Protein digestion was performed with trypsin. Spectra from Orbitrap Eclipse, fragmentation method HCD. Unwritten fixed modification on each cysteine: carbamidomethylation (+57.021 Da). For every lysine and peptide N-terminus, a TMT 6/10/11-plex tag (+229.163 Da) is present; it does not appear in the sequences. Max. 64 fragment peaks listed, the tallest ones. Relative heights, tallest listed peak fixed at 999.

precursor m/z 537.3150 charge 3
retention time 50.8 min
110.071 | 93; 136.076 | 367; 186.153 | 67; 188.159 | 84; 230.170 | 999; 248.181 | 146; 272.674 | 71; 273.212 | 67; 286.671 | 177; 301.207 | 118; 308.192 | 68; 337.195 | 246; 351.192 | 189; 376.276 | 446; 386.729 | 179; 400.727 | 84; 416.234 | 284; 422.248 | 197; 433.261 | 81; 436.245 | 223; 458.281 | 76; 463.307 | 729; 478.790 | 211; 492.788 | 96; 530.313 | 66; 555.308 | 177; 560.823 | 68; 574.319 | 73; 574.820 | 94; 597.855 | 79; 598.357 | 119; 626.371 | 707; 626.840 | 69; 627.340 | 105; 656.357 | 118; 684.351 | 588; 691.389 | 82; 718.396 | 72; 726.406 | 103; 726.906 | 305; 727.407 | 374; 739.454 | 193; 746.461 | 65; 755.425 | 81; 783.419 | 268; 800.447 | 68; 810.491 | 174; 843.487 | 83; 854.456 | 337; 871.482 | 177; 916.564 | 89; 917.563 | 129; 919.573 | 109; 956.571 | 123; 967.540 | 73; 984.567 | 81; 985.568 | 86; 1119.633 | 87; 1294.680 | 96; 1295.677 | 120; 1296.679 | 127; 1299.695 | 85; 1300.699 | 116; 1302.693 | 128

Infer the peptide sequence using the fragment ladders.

For the precursor at m/z 537.3150 in charge state 3+, the neutral mass is 1608.923 Da.

y series read C-terminus first; origin at water plus a proton (19.018):
y1 376.276: +357.258 = K(+229.16)
y2 463.307: +87.031 = S
y3 626.371: +163.064 = Y
y4 739.454: +113.083 = L/I
y5 810.491: +71.037 = A
Remaining mass between the last y ion and MH+: 799.44 = a gap that this step does not resolve

Starting from a proton (1.007), the b series reads from the N-terminus:
b1 301.207: +300.200 = A with the terminal +229.16
b2 416.234: +115.027 = D
b 800.447: +384.213 = a gap that this step does not resolve
b 871.482: +71.035 = A
b 984.567: +113.085 = L/I
End of the b ladder to MH+ - H2O: 607.35 = a gap that this step does not resolve

The steps fix AD<384.213>ALYSK, where a mass stands for residues that they leave open. Read L as L or I.

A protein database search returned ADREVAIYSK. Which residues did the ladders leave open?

384.213: REV, 384.212 by calculation
Peptide mass: 1608.924 Da (calculated).

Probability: 0.99
Ions assigned: imm. Y = 136.076, whole tag = 230.170, a1 = 273.212, b3++ = 286.671, b1 = 301.207, b4++ = 351.192, y1 = 376.276, b5++ = 400.727, b2 = 416.234, b6++ = 436.245, y2 = 463.307, b7++ = 492.788, b3-NH3 = 555.308, b8++ = 574.319, b8++ isotope = 574.820, y8++ = 597.855, y3 = 626.371, b4-NH3 = 684.351, y4 = 739.454, b5-NH3 = 783.419, b5 = 800.447, y5 = 810.491, a6 = 843.487, b6-NH3 = 854.456, b6 = 871.482, a7 = 956.571, b7-NH3 = 967.540, b7 = 984.567, b7 isotope = 985.568